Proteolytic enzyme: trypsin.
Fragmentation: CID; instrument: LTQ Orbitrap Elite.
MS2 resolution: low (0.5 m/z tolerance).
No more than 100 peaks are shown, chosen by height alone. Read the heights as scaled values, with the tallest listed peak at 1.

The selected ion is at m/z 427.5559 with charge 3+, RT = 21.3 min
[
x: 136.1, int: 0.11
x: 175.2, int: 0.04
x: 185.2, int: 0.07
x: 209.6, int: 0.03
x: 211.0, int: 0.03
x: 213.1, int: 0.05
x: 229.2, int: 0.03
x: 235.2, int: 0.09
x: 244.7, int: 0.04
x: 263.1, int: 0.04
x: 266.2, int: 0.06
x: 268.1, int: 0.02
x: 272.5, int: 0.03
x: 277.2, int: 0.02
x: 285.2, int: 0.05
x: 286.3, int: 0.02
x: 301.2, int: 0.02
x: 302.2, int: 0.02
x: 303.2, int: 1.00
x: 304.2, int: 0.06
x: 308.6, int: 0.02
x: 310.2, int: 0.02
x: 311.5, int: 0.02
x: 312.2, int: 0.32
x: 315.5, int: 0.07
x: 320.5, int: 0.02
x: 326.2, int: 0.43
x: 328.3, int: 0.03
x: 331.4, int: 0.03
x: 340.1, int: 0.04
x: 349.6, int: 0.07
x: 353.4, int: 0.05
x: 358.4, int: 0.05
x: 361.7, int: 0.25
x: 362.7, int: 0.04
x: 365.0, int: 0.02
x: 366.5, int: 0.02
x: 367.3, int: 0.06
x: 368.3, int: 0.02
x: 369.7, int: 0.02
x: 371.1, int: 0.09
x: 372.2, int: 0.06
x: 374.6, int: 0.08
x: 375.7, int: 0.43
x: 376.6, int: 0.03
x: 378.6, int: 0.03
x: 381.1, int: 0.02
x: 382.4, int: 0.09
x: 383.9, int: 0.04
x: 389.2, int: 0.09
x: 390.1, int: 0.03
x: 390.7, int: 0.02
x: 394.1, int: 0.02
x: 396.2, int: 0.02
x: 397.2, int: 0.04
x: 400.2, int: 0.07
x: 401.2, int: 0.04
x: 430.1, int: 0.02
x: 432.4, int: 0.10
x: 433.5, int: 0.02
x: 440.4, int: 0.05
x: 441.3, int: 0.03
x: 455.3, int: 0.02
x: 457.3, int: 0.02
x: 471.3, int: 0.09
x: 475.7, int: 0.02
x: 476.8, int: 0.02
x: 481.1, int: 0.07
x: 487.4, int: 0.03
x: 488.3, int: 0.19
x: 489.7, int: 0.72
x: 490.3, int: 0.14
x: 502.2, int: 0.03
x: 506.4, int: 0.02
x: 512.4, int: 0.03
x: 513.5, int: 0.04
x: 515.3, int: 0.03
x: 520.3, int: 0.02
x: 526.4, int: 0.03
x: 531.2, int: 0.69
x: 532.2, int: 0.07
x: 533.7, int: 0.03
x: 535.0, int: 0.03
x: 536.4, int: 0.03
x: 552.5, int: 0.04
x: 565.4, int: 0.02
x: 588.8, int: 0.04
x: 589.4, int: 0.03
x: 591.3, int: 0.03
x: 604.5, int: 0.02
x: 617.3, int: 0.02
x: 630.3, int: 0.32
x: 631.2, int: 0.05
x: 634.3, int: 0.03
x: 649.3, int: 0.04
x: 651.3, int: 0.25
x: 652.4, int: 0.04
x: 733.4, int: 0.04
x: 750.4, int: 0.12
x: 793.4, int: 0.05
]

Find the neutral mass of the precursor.
From (m/z − 1.00728) × 3 we get 1279.646 Da.

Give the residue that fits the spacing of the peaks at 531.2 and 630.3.
With a residue mass of 99.1, valine (V) matches the gap of 99.1.

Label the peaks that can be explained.
y1	175.2
y2	303.2
y4	531.2
y5	630.3
y6	793.4
b3	389.2
b4	488.3
b5	651.3
b5++	326.2
b6	750.4
b6++	375.7
b7++	432.4
b8++	489.7
b2-NH3	235.2
b3-H2O	371.1
immonium Y	136.1
b3 M+1	390.1
y4 M+1	532.2
y5 M+1	631.2
b5 M+1	652.4

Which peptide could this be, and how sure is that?
NHHVYVLDQR (firm)

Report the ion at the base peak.
At m/z 303.2 the ion is y2, which denotes the last 2 residues (QR), charge 1+.

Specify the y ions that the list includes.
y1, y2, y4, y5 and y6.

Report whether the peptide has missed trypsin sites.
No.